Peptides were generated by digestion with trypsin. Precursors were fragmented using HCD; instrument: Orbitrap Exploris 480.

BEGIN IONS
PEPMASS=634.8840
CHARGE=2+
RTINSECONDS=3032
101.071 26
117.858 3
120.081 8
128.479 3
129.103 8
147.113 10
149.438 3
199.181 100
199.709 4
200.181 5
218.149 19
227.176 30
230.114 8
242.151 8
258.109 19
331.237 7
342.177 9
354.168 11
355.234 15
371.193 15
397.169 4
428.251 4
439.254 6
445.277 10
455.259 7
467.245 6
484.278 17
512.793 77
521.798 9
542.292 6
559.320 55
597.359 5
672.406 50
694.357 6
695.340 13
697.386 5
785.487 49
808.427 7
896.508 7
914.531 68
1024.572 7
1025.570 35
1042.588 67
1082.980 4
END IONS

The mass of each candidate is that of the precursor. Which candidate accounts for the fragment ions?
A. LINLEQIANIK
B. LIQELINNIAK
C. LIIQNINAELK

B. In terms of matched b and y ions, the counts are 5 for A, 14 for B and 4 for C.

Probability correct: 0.99
Matched peaks:
- y_1, 147.113
- y_2, 218.149
- y_3, 331.237
- y_4, 445.277
- y_5, 559.320
- y_6, 672.406
- y_7, 785.487
- y_8, 914.531
- y_9, 1042.588
- y_9^2+, 521.798
- b_2, 227.176
- b_3, 355.234
- b_4, 484.278
- b_5, 597.359
- y_1-18, 129.103
- y_4-17, 428.251
- y_5-17, 542.292
- y_9-18, 1024.572
- y_9-17, 1025.570
- y_9-18^2+, 512.793
- b_4-17, 467.245
- a_2, 199.181
- int. QE-28, 230.114
- int. IQ, 242.151
- int. QE, 258.109
- int. INN, 342.177
- int. IQE, 371.193
- int. LINN, 455.259
- imm. Q, 101.071